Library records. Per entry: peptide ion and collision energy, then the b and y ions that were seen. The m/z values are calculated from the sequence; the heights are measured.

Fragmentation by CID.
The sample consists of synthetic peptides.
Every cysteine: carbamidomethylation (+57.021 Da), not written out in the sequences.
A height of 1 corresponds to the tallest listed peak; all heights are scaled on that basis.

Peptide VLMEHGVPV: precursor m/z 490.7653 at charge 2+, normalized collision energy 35
{213.160, 0.02}(b2)  {215.139, 0.67}(y2)
{314.207, 0.01}(y3)  {319.169, 0.01}(y6^2+)
{334.165, 0.01}(b6^2+)  {344.200, 0.01}(b3)
{371.229, 0.01}(y4)  {383.699, 0.01}(b7^2+)
{384.689, 0.01}(y7^2+)  {432.226, 0.07}(b8^2+)
{441.231, 0.01}(y8^2+)  {473.243, 0.04}(b4)
{508.288, 0.01}(y5)  {610.302, 0.01}(b5)
{637.330, 0.01}(y6)  {667.323, 0.01}(b6)
{766.392, 1.00}(b7)  {768.371, 0.07}(y7)
{863.444, 0.01}(b8)  {881.455, 0.01}(y8)

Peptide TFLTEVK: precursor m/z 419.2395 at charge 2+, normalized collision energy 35
{147.113, 0.01}(y1)  {246.181, 0.05}(y2)
{249.123, 0.31}(b2)  {295.181, 0.01}(y5^2+)
{362.207, 0.05}(b3)  {368.716, 0.01}(y6^2+)
{375.224, 0.01}(y3)  {463.255, 0.01}(b4)
{476.271, 0.14}(y4)  {589.356, 1.00}(y5)
{592.298, 0.02}(b5)  {691.366, 0.01}(b6)
{736.424, 0.03}(y6)

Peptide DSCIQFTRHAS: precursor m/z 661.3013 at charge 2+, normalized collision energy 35
{203.066, 0.02}(b2)  {286.151, 0.10}(y5^2+)
{314.146, 0.11}(y3)  {363.097, 0.12}(b3)
{470.247, 0.09}(y4)  {476.181, 0.07}(b4)
{480.257, 0.03}(y8^2+)  {504.732, 0.04}(b8^2+)
{560.272, 0.18}(y9^2+)  {571.295, 0.21}(y5)
{573.261, 0.68}(b9^2+)  {603.788, 0.65}(y10^2+)
{604.240, 0.28}(b5)  {608.780, 1.00}(b10^2+)
{718.363, 0.31}(y6)  {751.308, 0.05}(b6)
{846.422, 0.37}(y7)  {852.356, 0.03}(b7)
{959.506, 0.11}(y8)  {1008.457, 0.25}(b8)
{1119.536, 0.04}(y9)  {1145.516, 0.04}(b9)
{1216.553, 0.01}(b10)

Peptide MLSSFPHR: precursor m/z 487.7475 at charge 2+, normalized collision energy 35
{175.119, 0.19}(y1)  {245.132, 0.25}(b2)
{278.653, 0.01}(y4^2+)  {312.178, 0.03}(y2)
{322.169, 0.01}(y5^2+)  {332.164, 0.06}(b3)
{365.685, 0.25}(y6^2+)  {409.231, 0.41}(y3)
{419.196, 0.02}(b4)  {422.227, 0.13}(y7^2+)
{556.299, 0.16}(y4)  {566.264, 0.08}(b5)
{643.331, 0.15}(y5)  {663.317, 0.01}(b6)
{730.363, 1.00}(y6)  {800.376, 0.35}(b7)
{843.447, 0.09}(y7)

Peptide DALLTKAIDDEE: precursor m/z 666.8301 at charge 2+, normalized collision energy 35
{187.071, 0.01}(b2)  {277.103, 0.06}(y2)
{300.155, 0.19}(b3)  {357.213, 0.03}(b7^2+)
{392.130, 0.07}(y3)  {410.190, 0.01}(y7^2+)
{413.239, 0.14}(b4)  {471.269, 0.04}(b9^2+)
{507.157, 0.50}(y4)  {514.287, 0.14}(b5)
{517.256, 0.02}(y9^2+)  {528.782, 0.01}(b10^2+)
{573.798, 0.11}(y10^2+)  {593.304, 0.19}(b11^2+)
{609.317, 0.02}(y11^2+)  {620.241, 0.19}(y5)
{642.382, 0.09}(b6)  {691.278, 0.15}(y6)
{713.419, 0.13}(b7)  {819.373, 0.16}(y7)
{826.503, 1.00}(b8)  {920.421, 0.44}(y8)
{941.530, 0.21}(b9)  {1033.505, 0.22}(y9)
{1056.557, 0.13}(b10)  {1146.589, 0.02}(y10)
{1185.600, 0.20}(b11)  {1217.626, 0.01}(y11)